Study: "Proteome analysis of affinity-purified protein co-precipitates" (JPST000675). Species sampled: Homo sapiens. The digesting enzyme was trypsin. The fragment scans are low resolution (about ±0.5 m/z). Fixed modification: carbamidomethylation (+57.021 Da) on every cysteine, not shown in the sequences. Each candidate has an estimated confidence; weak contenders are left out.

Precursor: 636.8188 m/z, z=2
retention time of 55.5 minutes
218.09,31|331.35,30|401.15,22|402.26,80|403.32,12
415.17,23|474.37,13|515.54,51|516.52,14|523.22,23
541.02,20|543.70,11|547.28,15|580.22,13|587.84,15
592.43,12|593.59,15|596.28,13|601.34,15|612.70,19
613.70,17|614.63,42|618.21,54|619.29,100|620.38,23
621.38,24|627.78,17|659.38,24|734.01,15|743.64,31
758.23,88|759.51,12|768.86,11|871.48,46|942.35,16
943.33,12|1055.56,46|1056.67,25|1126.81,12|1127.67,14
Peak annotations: y2 at 218.09; y3 at 331.35; y4 at 402.26; y5 at 515.54; y6 at 614.63; y7 at 743.64; b4 at 401.15; b6 at 659.38; b7 at 758.23; b8 at 871.48; b9 at 942.35; b10 at 1055.56; b11 at 1126.81; p-18^2 at 627.78; y4 M+1 at 403.32; y5 M+1 at 516.52; b9 M+1 at 943.33; b10 M+1 at 1056.67
Top hit: (pyro)-QSSDEEVIALAK
How sure: almost certain, 99%
Modifications: cyclisation to pyroglutamate on the N-terminus | Molecular formula: C54H89N13O22 | Mass error: -1.1 ppm | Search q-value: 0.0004 | From protein: Transcription elongation factor A protein 2 (TCEA2, Q15560) | Position in protein: 59-70 | Measured neutral mass: 1271.623 Da | Order not fixed by the main ion series: Q1-D4